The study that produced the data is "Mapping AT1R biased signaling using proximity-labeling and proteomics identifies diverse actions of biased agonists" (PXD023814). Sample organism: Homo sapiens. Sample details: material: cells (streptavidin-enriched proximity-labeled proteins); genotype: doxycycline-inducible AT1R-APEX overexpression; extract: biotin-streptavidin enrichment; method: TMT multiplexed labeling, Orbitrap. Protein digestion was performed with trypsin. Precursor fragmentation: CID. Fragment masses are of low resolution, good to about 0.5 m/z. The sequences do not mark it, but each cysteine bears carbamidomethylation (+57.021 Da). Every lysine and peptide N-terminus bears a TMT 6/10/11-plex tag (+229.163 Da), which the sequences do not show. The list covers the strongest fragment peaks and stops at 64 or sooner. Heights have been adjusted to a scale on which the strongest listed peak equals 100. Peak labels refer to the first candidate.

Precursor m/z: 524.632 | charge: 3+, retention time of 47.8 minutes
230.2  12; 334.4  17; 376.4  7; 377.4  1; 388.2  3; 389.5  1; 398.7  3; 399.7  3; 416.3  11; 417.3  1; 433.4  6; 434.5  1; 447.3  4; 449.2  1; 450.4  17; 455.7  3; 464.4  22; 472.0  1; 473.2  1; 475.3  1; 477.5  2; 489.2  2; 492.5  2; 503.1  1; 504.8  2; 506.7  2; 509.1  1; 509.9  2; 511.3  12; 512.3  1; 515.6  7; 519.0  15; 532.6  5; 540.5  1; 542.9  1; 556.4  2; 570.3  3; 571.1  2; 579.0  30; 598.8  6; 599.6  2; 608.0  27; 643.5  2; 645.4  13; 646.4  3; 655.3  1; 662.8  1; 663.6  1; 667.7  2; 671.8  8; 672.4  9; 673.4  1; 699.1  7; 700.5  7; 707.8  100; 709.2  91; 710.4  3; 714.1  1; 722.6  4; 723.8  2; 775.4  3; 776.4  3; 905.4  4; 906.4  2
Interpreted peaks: no ion series assigned
ID: no reliable match